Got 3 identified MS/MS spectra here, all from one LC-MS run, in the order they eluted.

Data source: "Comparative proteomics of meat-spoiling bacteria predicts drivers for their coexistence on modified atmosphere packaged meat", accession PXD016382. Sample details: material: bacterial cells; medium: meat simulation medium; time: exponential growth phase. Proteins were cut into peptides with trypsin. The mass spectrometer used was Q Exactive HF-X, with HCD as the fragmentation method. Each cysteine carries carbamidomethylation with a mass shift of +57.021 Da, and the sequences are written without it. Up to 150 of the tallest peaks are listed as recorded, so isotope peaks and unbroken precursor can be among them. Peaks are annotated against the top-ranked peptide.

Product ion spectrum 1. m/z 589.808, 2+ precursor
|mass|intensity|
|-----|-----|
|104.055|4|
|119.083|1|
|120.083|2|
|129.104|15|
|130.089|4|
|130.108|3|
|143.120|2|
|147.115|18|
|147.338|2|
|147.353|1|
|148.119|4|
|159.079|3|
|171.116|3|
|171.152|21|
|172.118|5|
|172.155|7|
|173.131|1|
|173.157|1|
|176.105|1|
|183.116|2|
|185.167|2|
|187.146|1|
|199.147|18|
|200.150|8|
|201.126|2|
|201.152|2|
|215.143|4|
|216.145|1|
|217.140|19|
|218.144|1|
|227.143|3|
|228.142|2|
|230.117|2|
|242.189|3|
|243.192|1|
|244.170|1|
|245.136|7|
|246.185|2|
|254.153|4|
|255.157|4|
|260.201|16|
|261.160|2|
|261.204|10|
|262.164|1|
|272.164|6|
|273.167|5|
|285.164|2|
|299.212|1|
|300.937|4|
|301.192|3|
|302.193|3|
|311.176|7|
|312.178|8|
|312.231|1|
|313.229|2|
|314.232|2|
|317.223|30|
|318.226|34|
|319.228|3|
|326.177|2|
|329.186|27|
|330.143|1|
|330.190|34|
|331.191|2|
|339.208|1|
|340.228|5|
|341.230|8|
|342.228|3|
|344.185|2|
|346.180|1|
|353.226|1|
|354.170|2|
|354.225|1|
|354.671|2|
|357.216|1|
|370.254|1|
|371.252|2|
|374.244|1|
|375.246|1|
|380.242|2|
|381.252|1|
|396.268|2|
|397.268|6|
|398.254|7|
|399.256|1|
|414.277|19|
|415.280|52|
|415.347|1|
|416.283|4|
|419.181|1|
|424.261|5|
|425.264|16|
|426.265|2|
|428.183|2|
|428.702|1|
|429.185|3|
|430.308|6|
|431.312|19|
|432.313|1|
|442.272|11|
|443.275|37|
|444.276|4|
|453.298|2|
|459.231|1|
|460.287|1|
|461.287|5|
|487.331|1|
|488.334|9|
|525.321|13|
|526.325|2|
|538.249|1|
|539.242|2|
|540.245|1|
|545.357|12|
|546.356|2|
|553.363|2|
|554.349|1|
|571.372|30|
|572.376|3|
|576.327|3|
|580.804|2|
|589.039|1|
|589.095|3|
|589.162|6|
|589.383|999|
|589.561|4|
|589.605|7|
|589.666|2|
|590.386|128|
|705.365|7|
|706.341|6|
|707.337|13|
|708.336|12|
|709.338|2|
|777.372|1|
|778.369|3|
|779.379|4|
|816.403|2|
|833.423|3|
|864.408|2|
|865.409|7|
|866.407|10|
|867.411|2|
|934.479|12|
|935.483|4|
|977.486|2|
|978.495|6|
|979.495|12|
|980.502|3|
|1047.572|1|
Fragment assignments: 104.055 (M immonium), 129.104 (y1-H2O), 130.089 (y1-NH3), 130.108 (y1-H2O iso1), 147.115 (y1), 148.119 (y1 iso1), 217.140 (a2), 218.144 (a2 iso1), 242.189 (y2-H2O), 245.136 (b2), 260.201 (y2), 344.185 (y6-H2O++), 346.180 (b3), 459.231 (y8-NH3++), 576.327 (y5), 580.804 (prec-H2O++), 705.365 (y6), 816.403 (y7-NH3), 833.423 (y7), 934.479 (y8), 935.483 (y8 iso1), 1047.572 (y9)
Proposed peptide: MLTQEGCVIK, 0.90
Calculated mass: 1177.5835 Da; Matched intensity: 7%; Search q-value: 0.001

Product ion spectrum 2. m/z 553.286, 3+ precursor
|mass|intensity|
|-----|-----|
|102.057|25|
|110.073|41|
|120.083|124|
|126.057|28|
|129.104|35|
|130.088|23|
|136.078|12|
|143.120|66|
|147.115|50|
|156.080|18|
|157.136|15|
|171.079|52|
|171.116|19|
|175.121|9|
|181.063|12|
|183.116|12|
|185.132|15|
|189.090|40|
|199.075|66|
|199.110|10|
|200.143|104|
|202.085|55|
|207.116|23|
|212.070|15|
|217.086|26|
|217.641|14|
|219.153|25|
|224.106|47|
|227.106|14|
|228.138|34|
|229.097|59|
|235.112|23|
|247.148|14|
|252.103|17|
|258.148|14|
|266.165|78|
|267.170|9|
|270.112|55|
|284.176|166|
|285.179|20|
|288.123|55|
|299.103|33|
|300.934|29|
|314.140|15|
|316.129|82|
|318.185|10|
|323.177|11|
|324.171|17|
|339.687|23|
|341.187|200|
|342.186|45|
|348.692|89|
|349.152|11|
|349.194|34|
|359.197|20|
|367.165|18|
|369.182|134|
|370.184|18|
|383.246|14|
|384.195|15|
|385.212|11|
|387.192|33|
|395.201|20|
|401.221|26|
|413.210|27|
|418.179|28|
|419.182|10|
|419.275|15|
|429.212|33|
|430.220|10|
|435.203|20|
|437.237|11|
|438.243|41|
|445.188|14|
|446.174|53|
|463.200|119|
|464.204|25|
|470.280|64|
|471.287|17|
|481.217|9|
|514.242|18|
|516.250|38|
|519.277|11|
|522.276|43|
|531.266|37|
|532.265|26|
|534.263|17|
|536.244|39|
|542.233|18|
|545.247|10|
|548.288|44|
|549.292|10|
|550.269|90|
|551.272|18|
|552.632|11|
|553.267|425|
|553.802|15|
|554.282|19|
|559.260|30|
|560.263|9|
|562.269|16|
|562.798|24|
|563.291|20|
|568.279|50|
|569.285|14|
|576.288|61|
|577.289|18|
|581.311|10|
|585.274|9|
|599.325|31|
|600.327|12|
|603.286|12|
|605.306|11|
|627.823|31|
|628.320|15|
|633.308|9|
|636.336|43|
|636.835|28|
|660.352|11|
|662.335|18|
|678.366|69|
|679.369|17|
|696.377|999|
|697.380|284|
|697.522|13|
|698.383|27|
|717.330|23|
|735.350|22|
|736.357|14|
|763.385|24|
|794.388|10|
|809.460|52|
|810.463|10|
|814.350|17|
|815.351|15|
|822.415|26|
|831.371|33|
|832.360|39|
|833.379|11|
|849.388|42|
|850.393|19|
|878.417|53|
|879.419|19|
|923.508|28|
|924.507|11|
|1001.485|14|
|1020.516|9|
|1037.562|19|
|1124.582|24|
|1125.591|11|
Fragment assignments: 102.057 (a1), 110.073 (H immonium), 120.083 (F immonium), 129.104 (y1-H2O), 130.088 (y1-NH3), 143.120 (internal-AV-CO), 147.115 (y1), 171.116 (internal-AV), 189.090 (a2), 199.075 (b2-H2O), 199.110 (internal-PE-CO), 200.143 (internal-NI-CO), 202.085 (internal-SN), 207.116 (internal-FS-CO), 217.086 (b2), 219.153 (internal-VF-CO), 227.106 (internal-PE), 228.138 (internal-NI), 229.097 (internal-NN), 235.112 (internal-FS), 247.148 (internal-VF), 258.148 (internal-SAV), 266.165 (y2-H2O), 267.170 (y2-H2O iso1), 270.112 (b3-H2O), 284.176 (y2), 285.179 (y2 iso1), 288.123 (b3), 314.140 (internal-PES), 316.129 (internal-SNN), 318.185 (internal-AVF), 324.171 (internal-SVH), 339.687 (y6-H2O++), 348.692 (y6++), 349.194 (y6++ iso1), 359.197 (a4), 369.182 (b4-H2O), 370.184 (b4-H2O iso1), 383.246 (y3), 387.192 (b4), 413.210 (internal-PESV), 429.212 (internal-SNNI), 430.220 (internal-SNNI iso1), 463.200 (internal-FSNN), 464.204 (internal-FSNN iso1), 470.280 (y4), 471.287 (y4 iso1), 516.250 (b5-H2O), 519.277 (y9++), 534.263 (b5), 550.269 (internal-PESVH), 551.272 (internal-PESVH iso1), 562.798 (y10++), 581.311 (y5-H2O), 599.325 (y5), 600.327 (y5 iso1), 603.286 (b6-H2O), 627.823 (y11-NH3++), 628.320 (y11-NH3++ iso1), 636.336 (y11++), 636.835 (y11++ iso1), 678.366 (y6-H2O), 679.369 (y6-H2O iso1), 696.377 (y6), 697.380 (y6 iso1), 698.383 (y6 iso2), 717.330 (b7-H2O), 735.350 (b7), 736.357 (b7 iso1), 809.460 (y7), 810.463 (y7 iso1), 831.371 (b8-H2O), 832.360 (b8-NH3), 849.388 (b8), 850.393 (b8 iso1), 923.508 (y8), 924.507 (y8 iso1), 1020.516 (y9-NH3), 1037.562 (y9), 1124.582 (y10), 1125.591 (y10 iso1)
Proposed peptide: ESAVFSNNIPESVHK, 0.99
Calculated mass: 1656.8107 Da; Matched intensity: 67%; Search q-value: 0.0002

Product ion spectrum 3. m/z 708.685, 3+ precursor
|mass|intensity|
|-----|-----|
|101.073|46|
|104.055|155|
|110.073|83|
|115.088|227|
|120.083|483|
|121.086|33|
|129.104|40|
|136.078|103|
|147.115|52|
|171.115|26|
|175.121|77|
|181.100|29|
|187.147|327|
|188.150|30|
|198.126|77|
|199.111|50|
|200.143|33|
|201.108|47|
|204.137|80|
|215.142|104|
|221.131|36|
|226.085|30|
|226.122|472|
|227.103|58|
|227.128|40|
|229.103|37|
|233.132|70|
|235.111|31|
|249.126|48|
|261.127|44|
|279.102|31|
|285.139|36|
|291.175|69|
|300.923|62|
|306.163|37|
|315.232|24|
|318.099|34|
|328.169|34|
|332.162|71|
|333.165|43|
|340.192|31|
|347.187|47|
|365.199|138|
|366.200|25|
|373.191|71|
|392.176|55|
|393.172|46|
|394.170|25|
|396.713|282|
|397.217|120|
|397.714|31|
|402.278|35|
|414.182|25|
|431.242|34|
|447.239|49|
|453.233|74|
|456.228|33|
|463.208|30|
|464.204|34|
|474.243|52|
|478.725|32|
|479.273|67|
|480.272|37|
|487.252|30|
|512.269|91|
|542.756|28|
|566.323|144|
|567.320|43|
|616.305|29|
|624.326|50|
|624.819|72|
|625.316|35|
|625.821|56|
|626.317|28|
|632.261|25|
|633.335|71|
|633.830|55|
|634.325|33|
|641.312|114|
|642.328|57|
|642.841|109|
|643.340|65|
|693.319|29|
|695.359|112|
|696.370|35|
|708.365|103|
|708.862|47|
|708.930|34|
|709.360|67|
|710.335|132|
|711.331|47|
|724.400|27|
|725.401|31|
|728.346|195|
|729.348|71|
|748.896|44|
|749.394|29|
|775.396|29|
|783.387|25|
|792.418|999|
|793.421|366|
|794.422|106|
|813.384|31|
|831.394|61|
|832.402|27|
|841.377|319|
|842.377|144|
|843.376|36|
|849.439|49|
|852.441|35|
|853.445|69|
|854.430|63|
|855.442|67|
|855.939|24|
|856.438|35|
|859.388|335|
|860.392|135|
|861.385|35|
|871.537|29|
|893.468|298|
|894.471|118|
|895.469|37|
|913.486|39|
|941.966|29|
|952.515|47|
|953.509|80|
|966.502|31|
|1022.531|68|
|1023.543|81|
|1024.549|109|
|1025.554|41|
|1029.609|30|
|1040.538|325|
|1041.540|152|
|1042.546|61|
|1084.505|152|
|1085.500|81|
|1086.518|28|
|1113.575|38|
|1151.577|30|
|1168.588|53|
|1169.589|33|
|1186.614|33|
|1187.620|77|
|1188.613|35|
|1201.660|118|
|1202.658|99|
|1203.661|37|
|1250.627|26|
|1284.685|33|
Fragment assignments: 101.073 (Q immonium), 104.055 (M immonium), 110.073 (H immonium), 120.083 (F immonium), 121.086 (F immonium iso1), 171.115 (internal-TP-CO), 175.121 (y1), 181.100 (internal-TP-H2O), 198.126 (internal-PQ-CO), 199.111 (internal-TP), 200.143 (a2), 201.108 (internal-MP-CO), 221.131 (internal-FT-CO), 226.122 (internal-PQ), 227.103 (internal-PE), 227.128 (internal-PQ iso1), 229.103 (internal-MP), 249.126 (internal-FT), 285.139 (internal-HF), 306.163 (y2), 340.192 (internal-PEL), 347.187 (b3-H2O), 365.199 (b3), 366.200 (b3 iso1), 373.191 (internal-PQF), 396.713 (y6++), 397.217 (y6++ iso1), 414.182 (internal-HFE), 447.239 (y7++), 453.233 (y3), 474.243 (internal-PQFT), 478.725 (b8++), 512.269 (b4), 542.756 (b9++), 566.323 (y4), 624.326 (y10-H2O++), 624.819 (y10-NH3++), 625.316 (y10-NH3++ iso1), 633.335 (y10++), 641.312 (b5), 695.359 (y5), 710.335 (b6-H2O), 728.346 (b6), 729.348 (b6 iso1), 775.396 (y6-NH3), 792.418 (y6), 793.421 (y6 iso1), 794.422 (y6 iso2), 831.394 (a7), 832.402 (a7 iso1), 841.377 (b7-H2O), 842.377 (b7-H2O iso1), 843.376 (b7-H2O iso2), 859.388 (b7), 860.392 (b7 iso1), 893.468 (y7), 894.471 (y7 iso1), 895.469 (y7 iso2), 1022.531 (y8-H2O), 1023.543 (y8-H2O iso1), 1040.538 (y8), 1041.540 (y8 iso1), 1042.546 (y8 iso2), 1084.505 (b9), 1085.500 (b9 iso1), 1151.577 (y9-NH3), 1168.588 (y9), 1169.589 (y9 iso1)
Proposed peptide: NLHFESMPQFTPELFMR, 0.99
Calculated mass: 2122.9969 Da; Matched intensity: 65%; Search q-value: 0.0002
Probable co-eluting peptide: TLGDSADQLLAALK (2+, m/z 708.40): 147.115 (y1), 215.142 (b2), 402.278 (y4), 871.537 (y8), 1029.609 (y10), 1201.660 (y12)